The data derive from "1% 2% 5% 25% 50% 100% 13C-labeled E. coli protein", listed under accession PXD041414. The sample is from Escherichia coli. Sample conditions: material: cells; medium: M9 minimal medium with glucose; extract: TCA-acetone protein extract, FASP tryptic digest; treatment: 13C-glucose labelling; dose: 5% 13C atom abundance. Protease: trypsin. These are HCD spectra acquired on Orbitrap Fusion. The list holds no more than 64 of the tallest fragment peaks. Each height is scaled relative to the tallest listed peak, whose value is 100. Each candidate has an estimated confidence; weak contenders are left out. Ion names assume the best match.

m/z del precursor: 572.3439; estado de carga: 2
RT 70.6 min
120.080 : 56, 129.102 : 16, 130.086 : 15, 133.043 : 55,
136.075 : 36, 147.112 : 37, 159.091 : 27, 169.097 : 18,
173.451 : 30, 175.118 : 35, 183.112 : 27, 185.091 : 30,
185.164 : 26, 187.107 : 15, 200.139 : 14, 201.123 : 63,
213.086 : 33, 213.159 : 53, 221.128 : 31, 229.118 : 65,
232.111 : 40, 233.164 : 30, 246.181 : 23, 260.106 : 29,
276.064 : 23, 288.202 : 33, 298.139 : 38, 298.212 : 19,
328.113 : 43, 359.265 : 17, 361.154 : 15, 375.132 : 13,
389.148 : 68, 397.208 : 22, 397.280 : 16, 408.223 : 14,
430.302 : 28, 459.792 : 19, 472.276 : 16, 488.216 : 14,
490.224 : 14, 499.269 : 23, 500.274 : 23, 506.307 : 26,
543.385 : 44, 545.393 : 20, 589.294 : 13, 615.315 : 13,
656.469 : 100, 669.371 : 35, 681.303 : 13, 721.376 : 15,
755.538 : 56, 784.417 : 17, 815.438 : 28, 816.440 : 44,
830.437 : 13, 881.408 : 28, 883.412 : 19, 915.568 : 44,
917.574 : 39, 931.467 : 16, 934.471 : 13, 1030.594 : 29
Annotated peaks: y1 = 147.112; y2 = 246.181; y3 = 359.265; y4 = 430.302; y5 = 543.385; y6 = 656.469; y7 = 755.538; y8 = 915.568; y9 = 1030.594; b2 = 229.118; b3 = 389.148; b4 = 488.216; y1-H2O = 129.102; y1-NH3 = 130.086; a2 = 201.123; a3 = 361.154; internal ILA = 298.212; internal DC(cam)V = 375.132; internal VILA = 397.280; C(cam) immonium = 133.043
Candidate: LDC(cam)VILALVK
Estimated probability: 99%
Also possible: -
Elemental formula: C52H94N12O14S
Monoisotopic mass: 1142.6733 Da
Error: -0.1 ppm
Intensity explained: 39%
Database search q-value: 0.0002
Species: Escherichia coli
Neutral mass: 1142.673 Da
Probable second peptide in the scan: DPDFYAFIR [z=2] - y1 = 175.118; b2 = 213.086; y2 = 288.202; b3 = 328.113; y4 = 506.307; y5 = 669.371; y6 = 816.440; y7 = 931.467